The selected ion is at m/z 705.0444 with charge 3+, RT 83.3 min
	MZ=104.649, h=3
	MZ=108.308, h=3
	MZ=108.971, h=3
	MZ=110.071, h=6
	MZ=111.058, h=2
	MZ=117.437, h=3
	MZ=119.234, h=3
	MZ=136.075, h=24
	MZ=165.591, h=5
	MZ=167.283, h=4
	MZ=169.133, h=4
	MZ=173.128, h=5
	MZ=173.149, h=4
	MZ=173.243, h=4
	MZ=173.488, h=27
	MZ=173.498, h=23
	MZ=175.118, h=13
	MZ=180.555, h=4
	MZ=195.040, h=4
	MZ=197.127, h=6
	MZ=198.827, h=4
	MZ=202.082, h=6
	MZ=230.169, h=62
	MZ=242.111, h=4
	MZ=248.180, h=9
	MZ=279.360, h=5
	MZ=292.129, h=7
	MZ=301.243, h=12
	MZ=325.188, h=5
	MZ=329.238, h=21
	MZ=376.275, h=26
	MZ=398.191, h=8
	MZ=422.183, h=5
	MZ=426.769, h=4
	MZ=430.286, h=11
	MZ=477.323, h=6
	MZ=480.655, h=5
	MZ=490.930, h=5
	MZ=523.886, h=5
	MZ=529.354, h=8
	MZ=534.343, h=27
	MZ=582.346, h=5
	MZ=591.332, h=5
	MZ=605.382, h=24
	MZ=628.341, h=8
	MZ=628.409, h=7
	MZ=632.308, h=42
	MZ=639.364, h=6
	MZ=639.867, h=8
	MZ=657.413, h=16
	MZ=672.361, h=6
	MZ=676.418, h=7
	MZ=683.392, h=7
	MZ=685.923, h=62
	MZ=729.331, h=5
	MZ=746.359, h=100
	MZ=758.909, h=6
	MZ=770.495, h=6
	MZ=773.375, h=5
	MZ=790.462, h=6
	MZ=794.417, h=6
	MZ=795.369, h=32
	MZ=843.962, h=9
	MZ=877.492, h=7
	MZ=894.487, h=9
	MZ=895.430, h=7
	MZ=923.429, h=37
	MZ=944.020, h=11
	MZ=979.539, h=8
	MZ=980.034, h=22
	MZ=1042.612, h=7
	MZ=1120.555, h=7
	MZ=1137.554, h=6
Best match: [TMT6plex]-DTGEYQITVSNAAGTK[TMT6plex]
Posterior probability: 0.99
Modifications: a TMT 6/10/11-plex tag on the N-terminus and a TMT 6/10/11-plex tag on K16 | Formula: C85[13C]8H151N21[15N]2O32 | Intensity explained: 35% | Backbone bonds with an ion: 11 of 15 | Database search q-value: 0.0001 | Precursor neutral mass: 2112.111 Da | Order taken from the database: D1-E4, I7-T8
Annotated peaks: 376.275 [y1]; 477.323 [y2]; 534.343 [y3]; 605.382 [y4]; 676.418 [y5]; 790.462 [y6]; 877.492 [y7]; 632.308 [b4]; 795.369 [b5]; 923.429 [b6]; 1137.554 [b8]; 895.430 [a6]; 136.075 [Y immonium]; 230.169 [intact tag]

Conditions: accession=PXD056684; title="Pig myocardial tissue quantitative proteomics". The sample analysed here came from Sus scrofa domesticus. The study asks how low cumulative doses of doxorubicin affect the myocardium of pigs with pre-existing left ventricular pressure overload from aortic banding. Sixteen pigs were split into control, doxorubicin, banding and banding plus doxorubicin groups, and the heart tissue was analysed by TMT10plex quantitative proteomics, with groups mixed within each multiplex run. Conditions of this sample: strain: Large White; material: myocardial tissue. Digestion was done with trypsin. Instrument and fragmentation method: Orbitrap Fusion, HCD.